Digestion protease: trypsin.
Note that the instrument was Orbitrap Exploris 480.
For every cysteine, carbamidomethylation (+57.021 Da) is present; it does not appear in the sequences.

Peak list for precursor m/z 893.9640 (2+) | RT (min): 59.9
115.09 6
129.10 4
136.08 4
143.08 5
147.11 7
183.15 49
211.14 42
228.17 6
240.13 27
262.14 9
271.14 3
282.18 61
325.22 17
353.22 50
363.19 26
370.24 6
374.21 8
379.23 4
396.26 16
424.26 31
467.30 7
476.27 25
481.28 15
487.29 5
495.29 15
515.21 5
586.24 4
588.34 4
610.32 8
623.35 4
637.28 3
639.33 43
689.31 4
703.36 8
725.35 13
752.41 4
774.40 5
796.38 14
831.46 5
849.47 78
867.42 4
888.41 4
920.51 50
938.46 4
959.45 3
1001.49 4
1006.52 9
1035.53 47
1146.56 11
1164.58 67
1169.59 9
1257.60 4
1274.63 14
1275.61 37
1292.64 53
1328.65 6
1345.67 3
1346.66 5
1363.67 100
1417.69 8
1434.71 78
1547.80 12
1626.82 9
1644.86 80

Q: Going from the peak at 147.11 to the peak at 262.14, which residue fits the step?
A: Taking the difference yields 115.03, in agreement with aspartate (D), residue mass 115.03.

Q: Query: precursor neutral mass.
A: Neutral mass = 2 × (m/z − 1.00728) = 1785.913 Da.

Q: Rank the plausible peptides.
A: AAPLAAQEDAPIYLTDK (confidence 0.99)

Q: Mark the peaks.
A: {"y12": 1363.67, "y15": 1644.86, "y7": 849.47, "y13": 1434.71, "y10": 1164.58, "APL internal": 282.18, "y11": 1292.64, "y8": 920.51, "b4": 353.22, "PL-28 internal": 183.15, "y9": 1035.53, "y5": 639.33, "PL internal": 211.14, "y11-17": 1275.61, "b5": 424.26, "b3": 240.13, "y3": 363.19, "y4": 476.27, "a4": 325.22, "a5": 396.26, "PLAAQ internal": 481.28, "b6": 495.29, "y11-18": 1274.63, "y14": 1547.80, "y10-18": 1146.56, "y2": 262.14, "y15-18": 1626.82, "PIYLTD internal": 703.36, "PLAAQE internal": 610.32, "y13-17": 1417.69, "PIY internal": 374.21, "a6": 467.30, "y1": 147.11, "a2": 115.09, "y14(2+)": 774.40, "PIYL internal": 487.29, "y7-18": 831.46, "y12-17": 1346.66, "b2": 143.08, "b7": 623.35, "imm(Y)": 136.08, "b10": 938.46, "PIYLT internal": 588.34, "b9": 867.42, "y1-18": 129.10, "AAQ internal": 271.14, "y12-18": 1345.67}

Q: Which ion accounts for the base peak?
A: Assignment for m/z 1363.67: y12, i.e. the last 12 residues (AQEDAPIYLTDK), charge 1+.